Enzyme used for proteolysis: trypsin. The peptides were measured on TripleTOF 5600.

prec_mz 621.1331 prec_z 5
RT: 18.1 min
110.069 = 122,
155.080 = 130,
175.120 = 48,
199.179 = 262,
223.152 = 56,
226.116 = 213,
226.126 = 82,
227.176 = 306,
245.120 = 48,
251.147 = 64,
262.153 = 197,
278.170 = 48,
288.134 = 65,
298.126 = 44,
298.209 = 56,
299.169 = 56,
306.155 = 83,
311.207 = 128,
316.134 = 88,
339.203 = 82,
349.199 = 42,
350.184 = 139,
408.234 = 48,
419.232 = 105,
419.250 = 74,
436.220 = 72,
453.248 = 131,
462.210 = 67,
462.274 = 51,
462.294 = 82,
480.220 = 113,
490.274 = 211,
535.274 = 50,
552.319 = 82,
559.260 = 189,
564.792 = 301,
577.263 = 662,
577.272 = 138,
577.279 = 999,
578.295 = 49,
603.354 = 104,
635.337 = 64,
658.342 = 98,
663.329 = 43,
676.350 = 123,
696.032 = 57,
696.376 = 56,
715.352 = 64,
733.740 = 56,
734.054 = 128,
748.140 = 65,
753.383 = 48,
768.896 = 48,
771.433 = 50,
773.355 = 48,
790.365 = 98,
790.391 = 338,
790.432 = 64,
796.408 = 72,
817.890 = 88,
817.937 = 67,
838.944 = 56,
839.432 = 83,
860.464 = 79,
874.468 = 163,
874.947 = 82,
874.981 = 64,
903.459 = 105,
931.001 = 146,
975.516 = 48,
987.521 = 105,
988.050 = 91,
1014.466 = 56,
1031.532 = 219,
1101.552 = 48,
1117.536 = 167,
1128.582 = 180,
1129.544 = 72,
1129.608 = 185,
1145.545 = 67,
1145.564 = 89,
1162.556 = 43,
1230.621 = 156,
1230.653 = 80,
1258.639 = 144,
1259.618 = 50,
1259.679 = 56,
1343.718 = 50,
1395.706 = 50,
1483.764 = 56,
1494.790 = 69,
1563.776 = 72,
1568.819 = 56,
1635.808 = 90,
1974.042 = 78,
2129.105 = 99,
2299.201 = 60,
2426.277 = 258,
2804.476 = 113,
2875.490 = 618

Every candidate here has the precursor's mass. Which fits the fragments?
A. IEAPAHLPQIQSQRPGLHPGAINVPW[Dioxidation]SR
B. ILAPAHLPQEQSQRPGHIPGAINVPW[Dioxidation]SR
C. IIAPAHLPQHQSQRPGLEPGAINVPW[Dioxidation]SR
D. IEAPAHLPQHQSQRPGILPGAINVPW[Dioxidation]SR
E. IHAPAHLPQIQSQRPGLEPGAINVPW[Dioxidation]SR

Select B (ILAPAHLPQEQSQRPGHIPGAINVPW[Dioxidation]SR).

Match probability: 90%
Annotation: immonium H 110.069 | y1 175.120 | a2 199.179 | b2 227.176 | y2-NH3 245.120 | y2 262.153 | b3 298.209 | internal-PAH 306.155 | internal-LPQ 339.203 | internal-PGAIN 453.248 | y3-H2O 462.210 | b9-H2O++ 462.274 | y3 480.220 | internal-PGAINV 552.319 | y4-H2O 559.260 | y10++ 564.792 | y4 577.272 | b6 603.354 | y17+++ 635.337 | y5-H2O 658.342 | y5 676.350 | b21+++ 733.740 | b22+++ 771.433 | y6-NH3 773.355 | y6 790.391 | y7 903.459 | b17++ 931.001 | b18++ 987.521 | y9 1031.532 | y10 1128.582 | y27++ 1494.790 | b18 1974.042 | b23 2426.277 | y25 2804.476 | y26 2875.490